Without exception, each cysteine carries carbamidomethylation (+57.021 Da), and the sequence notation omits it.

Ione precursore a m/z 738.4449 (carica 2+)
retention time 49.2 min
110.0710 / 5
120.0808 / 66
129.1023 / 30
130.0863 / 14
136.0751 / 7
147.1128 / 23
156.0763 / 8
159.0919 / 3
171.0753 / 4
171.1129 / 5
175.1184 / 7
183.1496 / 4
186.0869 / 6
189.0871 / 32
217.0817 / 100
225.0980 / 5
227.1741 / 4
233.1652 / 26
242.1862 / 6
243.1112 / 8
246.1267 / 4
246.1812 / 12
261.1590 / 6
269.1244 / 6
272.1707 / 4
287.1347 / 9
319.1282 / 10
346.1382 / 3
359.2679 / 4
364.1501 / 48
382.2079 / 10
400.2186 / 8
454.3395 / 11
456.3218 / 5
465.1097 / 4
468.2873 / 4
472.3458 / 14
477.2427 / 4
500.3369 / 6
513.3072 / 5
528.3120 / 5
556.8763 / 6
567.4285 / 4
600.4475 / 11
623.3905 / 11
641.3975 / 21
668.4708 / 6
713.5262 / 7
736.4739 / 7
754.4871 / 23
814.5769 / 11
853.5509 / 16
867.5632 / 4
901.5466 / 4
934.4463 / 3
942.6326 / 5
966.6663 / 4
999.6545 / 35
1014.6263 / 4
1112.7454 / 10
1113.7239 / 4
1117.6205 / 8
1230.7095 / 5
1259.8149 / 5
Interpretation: SEFIGQTLKLLVK [0.99]
Modified residues: none
Formula: C69H118N16O19
Precursor mass error: -0.5 ppm
Explained intensity: 73%
Cleavages seen: 11 of 12
Neutral mass: 1474.875 Da
Residues whose order the peaks leave open: S1-E2
What each peak is:
110.0710 / 5 none
120.0808 / 66 F immonium
129.1023 / 30 y1-H2O
130.0863 / 14 y1-NH3
136.0751 / 7 none
147.1128 / 23 y1
156.0763 / 8 none
159.0919 / 3 none
171.0753 / 4 none
171.1129 / 5 int. IG
175.1184 / 7 none
183.1496 / 4 none
186.0869 / 6 int. GQ
189.0871 / 32 a2
217.0817 / 100 b2
225.0980 / 5 none
227.1741 / 4 int. LL
233.1652 / 26 int. FI-CO
242.1862 / 6 int. LK
243.1112 / 8 none
246.1267 / 4 none
246.1812 / 12 y2
261.1590 / 6 int. FI
269.1244 / 6 int. GQT-H2O
272.1707 / 4 none
287.1347 / 9 int. GQT
319.1282 / 10 none
346.1382 / 3 b3-H2O
359.2679 / 4 y3
364.1501 / 48 b3
382.2079 / 10 none
400.2186 / 8 int. IGQT
454.3395 / 11 y4-H2O
456.3218 / 5 int. TLKL
465.1097 / 4 none
468.2873 / 4 none
472.3458 / 14 y4
477.2427 / 4 b4
500.3369 / 6 y9²⁺
513.3072 / 5 none
528.3120 / 5 none
556.8763 / 6 y10²⁺
567.4285 / 4 none
600.4475 / 11 y5
623.3905 / 11 none
641.3975 / 21 none
668.4708 / 6 none
713.5262 / 7 y6
736.4739 / 7 none
754.4871 / 23 none
814.5769 / 11 y7
853.5509 / 16 none
867.5632 / 4 none
901.5466 / 4 none
934.4463 / 3 none
942.6326 / 5 y8
966.6663 / 4 none
999.6545 / 35 y9
1014.6263 / 4 none
1112.7454 / 10 y10
1113.7239 / 4 none
1117.6205 / 8 b10
1230.7095 / 5 b11
1259.8149 / 5 y11

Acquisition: Experimental condition: run type: standard. Fragmentation type: HCD. Material: synthetic peptides.